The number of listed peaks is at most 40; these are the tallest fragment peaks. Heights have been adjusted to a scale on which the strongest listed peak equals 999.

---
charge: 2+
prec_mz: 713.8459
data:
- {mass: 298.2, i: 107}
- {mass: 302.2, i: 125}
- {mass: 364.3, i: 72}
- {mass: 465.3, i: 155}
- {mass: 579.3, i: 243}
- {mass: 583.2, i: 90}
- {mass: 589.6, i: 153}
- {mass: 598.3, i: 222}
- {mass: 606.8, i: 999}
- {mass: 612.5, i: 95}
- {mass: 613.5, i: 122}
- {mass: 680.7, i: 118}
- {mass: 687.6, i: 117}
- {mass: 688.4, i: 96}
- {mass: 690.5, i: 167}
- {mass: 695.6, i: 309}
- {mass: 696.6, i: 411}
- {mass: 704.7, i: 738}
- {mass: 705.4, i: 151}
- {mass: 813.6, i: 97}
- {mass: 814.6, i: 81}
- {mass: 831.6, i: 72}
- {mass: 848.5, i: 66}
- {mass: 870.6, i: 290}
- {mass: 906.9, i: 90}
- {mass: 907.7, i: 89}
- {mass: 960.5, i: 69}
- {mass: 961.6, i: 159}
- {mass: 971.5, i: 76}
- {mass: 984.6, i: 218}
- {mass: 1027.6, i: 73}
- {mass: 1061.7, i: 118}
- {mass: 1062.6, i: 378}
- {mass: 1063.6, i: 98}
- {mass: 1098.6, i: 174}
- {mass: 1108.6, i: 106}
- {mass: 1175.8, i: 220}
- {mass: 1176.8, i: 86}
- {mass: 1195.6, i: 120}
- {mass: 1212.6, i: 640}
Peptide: TINNNYQNYFK[Label:13C(6)15N(2)], 99%
Mods: a heavy SILAC label on K11 | Calculated monoisotopic mass: 1425.6768 Da | Error: +0.3 ppm | Share of listed intensity explained: 53% | Cleavages seen: 7 of 10 | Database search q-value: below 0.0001 | From protein: Ribosomal RNA small subunit methyltransferase A (rsmA, A6QEE6) | Position in protein: 240-250 | Taxon: Staphylococcus aureus | Residues the ladder does not order: T1-I2, Y6-Q7, F10-K11
Annotated peaks:
y2 302.2
y3 465.3
y4 579.3
y9++ 606.8
y5-NH3 690.5
precursor-H2O++ 704.7
b7-NH3 831.6
b7 848.5
y6 870.6
y7 984.6
y8 1098.6
b9-NH3 1108.6
y9-NH3 1195.6
y9 1212.6

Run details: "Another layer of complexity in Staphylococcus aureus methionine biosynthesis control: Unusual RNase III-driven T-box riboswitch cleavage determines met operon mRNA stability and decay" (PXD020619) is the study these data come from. The material is from Staphylococcus aureus subsp. aureus str. Newman. Sample details: strain: Newman; material: cells; medium: chemically defined medium without methionine; treatment: methionine addition after methionine deprivation; dose: 10 mM methionine. The peptides come from proteins digested with trypsin. Fragment m/z values are accurate only to about 0.5.